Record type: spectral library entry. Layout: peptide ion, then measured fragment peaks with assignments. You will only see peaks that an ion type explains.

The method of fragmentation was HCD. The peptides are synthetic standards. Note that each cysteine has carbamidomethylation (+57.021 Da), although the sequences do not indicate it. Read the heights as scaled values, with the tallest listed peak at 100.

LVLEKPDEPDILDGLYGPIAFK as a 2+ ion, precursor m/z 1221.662
129.102 32 y1-H2O
185.164 11 a2
213.160 35 b2
240.134 37 int. EK-H2O
243.134 19 int. LE
258.144 17 int. EK
282.181 3 int. PIA
294.181 10 y2
326.244 28 b3
342.127 4 int. PDE
342.200 9 int. VLE
353.218 3 int. LEK-H2O
365.217 16 y3
371.229 18 int. LEK
427.291 13 a4
455.286 48 b4
470.224 5 int. EKPD
575.354 15 y5
583.383 18 b5
632.377 31 y6
680.424 3 b6
795.449 36 b7
908.507 4 y8
924.506 29 b8
930.474 9 y17++
965.545 48 y9
985.514 3 y18-H2O++
994.523 44 y18++
1050.039 3 y19-H2O++
1050.526 3 y19-NH3++
1059.045 16 y19++
1080.571 11 y10
1115.585 27 y20++
1136.591 7 b10
1193.641 11 y11
1212.672 15 precursor-H2O++
1213.146 17 precursor-NH3++
1249.679 6 b11
1306.735 11 y12
1362.757 4 b12
1477.784 18 b13
1518.818 48 y14
1629.870 4 b15-H2O
1647.871 21 b15
1810.962 8 b16
1842.938 3 y17-NH3
1859.946 100 y17
1867.975 3 b17
1988.056 3 y18
How sure: near certain, 99%

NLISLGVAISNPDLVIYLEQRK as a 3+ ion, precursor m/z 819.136
129.102 10 y1-H2O
157.133 9 int. AI-CO
173.128 8 int. IS-CO
183.113 11 int. IS-H2O
185.128 8 int. AI
200.139 100 a2
201.123 15 int. IS
202.082 5 int. SN
213.087 7 int. PD
228.134 93 b2
258.144 12 int. SLG
297.156 10 int. ISN-H2O
313.223 7 a3
315.167 11 int. ISN
324.191 5 b3-NH3
326.170 8 int. PDL
341.218 54 b3
357.214 8 int. SLGV
410.239 41 b4-H2O
425.237 5 int. PDLV
428.253 24 b4
431.271 15 y3
523.320 11 b5-H2O
541.334 5 b5
560.318 14 y4
581.334 5 b6-NH3
598.351 5 b6
673.401 16 y5
687.391 27 y11++
744.414 10 y12++
787.927 25 y13++
836.459 42 y6
844.474 14 y14++
844.974 18 y14++ iso1
879.993 27 y15++
929.526 7 y16++
949.545 53 y7
958.040 17 y17++
1048.614 30 y8
1058.090 18 y19++
1161.698 22 y9
1276.710 8 y10
1373.776 81 y11
1487.819 18 y12
1574.852 39 y13
1687.922 5 y14
How sure: near certain, 99%

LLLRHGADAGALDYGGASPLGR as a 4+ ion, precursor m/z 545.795
110.071 14 H immonium
129.066 4 int. GA
136.076 100 Y immonium
157.097 5 int. SP-CO
159.076 5 int. AS
175.119 16 y1
183.149 10 int. PL-CO
185.091 4 int. SP
199.180 13 a2
201.122 4 int. LD-CO
211.143 6 int. PL
221.091 5 int. YG
221.642 27 y4++
227.176 6 b2
229.118 6 int. LD
232.140 11 y2
265.157 6 y5++
278.113 4 int. YGG
315.130 4 int. GADA
345.224 17 y3
424.266 4 y4-H2O
425.255 9 y4-NH3
438.756 26 b8++
442.277 75 y4
474.275 16 b9++
496.360 8 b4
502.785 91 b10++
511.301 6 y5-H2O
529.309 51 y5
538.304 70 b11++
594.847 9 b12++
600.347 12 y6
633.420 5 b5
639.355 4 y7-H2O
652.359 69 b13++
657.368 27 y7
696.378 7 y8-H2O
714.390 43 y8
761.479 5 b7
876.507 15 b8
947.550 4 b9
1047.608 6 a11
1075.601 14 b11
1303.710 5 b13
How sure: near certain, 99%

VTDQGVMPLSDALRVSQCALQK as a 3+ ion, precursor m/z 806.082
129.102 22 y1-H2O
130.086 8 y1-NH3
147.112 11 y1
173.128 24 a2
183.149 10 int. PL-CO
186.087 5 int. QG
201.123 25 b2
211.144 7 int. PL
217.081 7 int. TD
242.149 5 int. LQ
244.092 15 int. DQ
257.160 13 y2-H2O
258.144 16 y2-NH3
275.171 15 y2
285.155 9 int. QGV
298.140 11 b3-H2O
301.115 16 int. DQG
345.141 8 int. TDQ
388.256 9 y3
400.180 10 int. DQGV
402.162 8 int. TDQG
501.232 12 b5
619.325 6 y5
637.357 7 y11++
738.391 13 y13++
834.950 8 y15-NH3++
835.439 9 b16++
843.454 100 y15++
900.463 10 y16-NH3++
908.973 80 y16++
958.509 17 y17++
987.016 52 y18++
1042.526 16 y19-NH3++
1051.051 7 y19++
1072.554 6 y9-NH3
1108.565 15 y20++
1273.697 9 y11
1685.902 14 y15
How sure: near certain, 99%